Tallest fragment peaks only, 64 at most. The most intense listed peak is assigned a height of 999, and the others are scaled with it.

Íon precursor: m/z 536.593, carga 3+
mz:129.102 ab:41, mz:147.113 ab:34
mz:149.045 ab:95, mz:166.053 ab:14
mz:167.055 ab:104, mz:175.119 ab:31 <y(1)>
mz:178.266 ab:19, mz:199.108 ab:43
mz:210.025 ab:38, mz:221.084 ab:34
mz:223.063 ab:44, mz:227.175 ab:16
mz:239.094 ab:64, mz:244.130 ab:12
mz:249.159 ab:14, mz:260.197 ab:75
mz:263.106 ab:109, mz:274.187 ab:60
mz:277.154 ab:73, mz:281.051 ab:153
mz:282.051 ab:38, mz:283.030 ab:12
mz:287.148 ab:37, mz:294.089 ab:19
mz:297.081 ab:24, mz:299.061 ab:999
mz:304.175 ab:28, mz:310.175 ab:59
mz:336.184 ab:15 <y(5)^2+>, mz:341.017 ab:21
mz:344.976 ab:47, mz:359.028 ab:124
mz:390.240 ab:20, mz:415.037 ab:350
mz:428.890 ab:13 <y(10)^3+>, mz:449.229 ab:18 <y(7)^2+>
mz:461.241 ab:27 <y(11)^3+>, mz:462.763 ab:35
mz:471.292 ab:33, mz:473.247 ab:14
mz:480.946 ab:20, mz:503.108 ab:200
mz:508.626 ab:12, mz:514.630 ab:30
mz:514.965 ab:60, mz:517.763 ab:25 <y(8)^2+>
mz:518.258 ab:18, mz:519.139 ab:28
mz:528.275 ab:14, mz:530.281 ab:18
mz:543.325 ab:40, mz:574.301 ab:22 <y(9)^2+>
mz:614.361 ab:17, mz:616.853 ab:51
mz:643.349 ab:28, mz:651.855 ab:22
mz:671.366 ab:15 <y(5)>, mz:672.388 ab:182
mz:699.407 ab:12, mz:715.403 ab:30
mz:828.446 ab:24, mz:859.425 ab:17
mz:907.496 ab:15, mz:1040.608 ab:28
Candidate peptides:
  (pyro)-QDPHLHPENPERR [fairly confident]
PTMs: cyclisation to pyroglutamate on the N-terminus
Elemental formula: C68H102N24O22
Intensity explained: 4%
Bond coverage: 7 of 12
From protein: Large ribosomal subunit protein bL28m (Mrpl28, Q9D1B9)
Measured neutral mass: 1606.757 Da
Order not shown by the fragments: Q1-D2, P7-E8, N9-R12

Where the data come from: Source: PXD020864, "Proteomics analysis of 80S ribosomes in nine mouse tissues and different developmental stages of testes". The sample was taken from Mus musculus. The digesting enzyme was trypsin. Instrument and fragmentation method: Orbitrap Fusion Lumos, HCD.